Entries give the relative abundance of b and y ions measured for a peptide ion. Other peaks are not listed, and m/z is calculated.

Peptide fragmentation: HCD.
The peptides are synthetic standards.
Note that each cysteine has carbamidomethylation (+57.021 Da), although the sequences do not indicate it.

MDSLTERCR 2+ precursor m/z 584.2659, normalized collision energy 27
175.1190	2	y1
247.0747	3	b2
334.1067	3	b3
335.1496	1	y2
361.1741	1	y5 2+
417.7162	1	y6 2+
447.1908	1	b4
461.2322	100	y7 2+
491.2507	4	y3
518.7457	2	y8 2+
548.2385	1	b5
677.2811	1	b6
721.3410	1	y5
833.3822	1	b7
921.4571	1	y7
993.4128	1	b8

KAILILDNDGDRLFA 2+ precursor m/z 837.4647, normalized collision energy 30
200.1394	17	b2
237.1234	4	y2
313.2234	54	b3
426.3075	72	b4
506.3085	22	y4
539.3915	60	b5
568.2725	1	y10 2+
621.3355	2	y5
624.8146	1	y11 2+
652.4756	20	b6
662.8646	12	b12 2+
678.3569	45	y6
681.3566	1	y12 2+
719.4066	16	b13 2+
737.8986	1	y13 2+
767.5026	13	b7
792.9409	23	b14 2+
881.5455	2	b8
907.4268	42	y8
996.5724	7	b9
1022.4537	56	y9
1135.5378	100	y10
1168.6208	2	b11
1248.6219	59	y11
1361.7059	29	y12
1474.7900	6	y13
1545.8271	2	y14

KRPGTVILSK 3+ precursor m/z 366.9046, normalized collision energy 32
147.1128	42	y1
174.1181	1	y3 2+
220.1424	1	b4 2+
230.6601	3	y4 2+
234.1448	100	y2
270.6663	4	b5 2+
285.2033	6	b2
320.2005	4	b6 2+
347.2289	55	y3
376.7425	2	b7 2+
407.7553	2	y8 2+
439.2776	4	b4
460.3130	29	y4
476.8005	1	b9 2+
485.8058	5	y9 2+
540.3253	7	b5
559.3813	5	y5
639.3937	19	b6
660.4291	1	y6
717.4505	3	y7
752.4777	9	b7
865.5618	1	b8

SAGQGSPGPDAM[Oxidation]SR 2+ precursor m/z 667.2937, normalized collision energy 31
159.0764	19	b2
175.1190	3	y1
344.1565	7	b4
401.1779	5	b5
423.6924	29	y8 2+
467.2084	3	y9 2+
480.2235	10	y4
488.2100	4	b6
692.3032	8	y6
749.3246	12	y7
846.3774	100	y8
933.4095	9	y9
990.4309	29	y10
1175.5110	3	y12

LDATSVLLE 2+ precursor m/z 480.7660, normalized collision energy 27
148.0604	100	y1
261.1445	49	y2
587.3035	31	b6
700.3876	16	b7

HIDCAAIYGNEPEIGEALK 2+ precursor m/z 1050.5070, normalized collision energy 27
251.1503	90	b2
366.1772	31	b3
597.2449	32	b5
668.2820	74	b6
781.3661	100	b7
856.4775	71	y8
944.4294	52	b8
985.5201	21	y9
1156.5845	24	y11
1244.5365	45	b11
1319.6478	87	y12
1432.7318	31	y13
1503.7689	27	y14
1734.8367	27	y16
1849.8636	36	y17

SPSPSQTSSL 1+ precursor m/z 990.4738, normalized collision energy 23
185.0921	2	b2
369.1768	3	b4
456.2089	4	b5
535.2722	5	y5
584.2675	28	b6
685.3151	33	b7
719.3570	100	y7
772.3472	27	b8
806.3890	43	y8
859.3792	33	b9
903.4418	6	y9

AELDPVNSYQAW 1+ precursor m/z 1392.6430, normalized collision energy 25
201.0870	2	b2
404.1928	5	y3
429.1980	8	b4
526.2507	4	b5
567.2562	5	y4
625.3192	22	b6
654.2882	2	y5
739.3621	31	b7
768.3311	25	y6
826.3941	48	b8
867.3995	2	y7
964.4523	85	y8
989.4575	62	b9
1079.4792	12	y9
1117.5160	66	b10
1188.5531	100	b11
1192.5634	7	y10

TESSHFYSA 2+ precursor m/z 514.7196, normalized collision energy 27
177.0870	63	y2
231.0975	72	b2
318.1296	3	b3
340.1503	5	y3
345.1481	5	b6 2+
426.6798	6	b7 2+
470.1958	9	b8 2+
487.2187	2	y4
542.2205	12	b5
624.2776	8	y5
689.2889	30	b6
711.3097	7	y6
798.3417	100	y7
852.3522	42	b7
927.3843	11	y8
939.3843	14	b8

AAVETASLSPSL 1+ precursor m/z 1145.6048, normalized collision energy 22
316.1867	7	y3
371.1925	1	b4
403.2187	7	y4
472.2402	4	b5
516.3028	1	y5
543.2773	13	b6
603.3348	8	y6
630.3093	16	b7
674.3719	5	y7
743.3934	38	b8
775.4196	5	y8
830.4254	100	b9
904.4622	3	y9
927.4782	2	b10
1003.5306	1	y10
1014.5102	5	b11

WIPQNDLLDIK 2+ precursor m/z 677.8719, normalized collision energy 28
147.1128	2	y1
260.1969	9	y2
300.1707	10	b2
375.2238	1	y3
479.7638	1	y8 2+
488.3079	1	y4
528.2902	100	y9 2+
584.8323	2	y10 2+
601.3920	2	y5
716.4189	1	y6
830.4618	5	y7
958.5204	2	y8
1055.5731	55	y9
1095.5470	1	b9
1168.6572	1	y10

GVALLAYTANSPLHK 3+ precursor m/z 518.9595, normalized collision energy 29
147.1128	38	y1
157.0972	86	b2
228.1343	86	b3
284.1717	16	y2
341.2183	27	b4
348.1954	11	y6 2+
434.2378	22	y8 2+
454.3024	6	b5
494.3085	24	y4
515.7695	52	y9 2+
551.2880	79	y10 2+
581.3406	15	y5
607.8300	100	y11 2+
664.3721	52	y12 2+
695.3835	44	y6
699.8906	97	y13 2+
749.4248	19	y14 2+
766.4206	39	y7
867.4683	56	y8
1030.5316	38	y9
1101.5687	29	y10

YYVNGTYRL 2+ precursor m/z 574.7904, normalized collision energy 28
132.1019	7	y1
327.1339	63	b2
426.2024	10	b3
451.2664	5	y3
552.3140	5	y4
609.3355	27	y5
723.3784	78	y6
822.4468	100	y7
985.5101	17	y8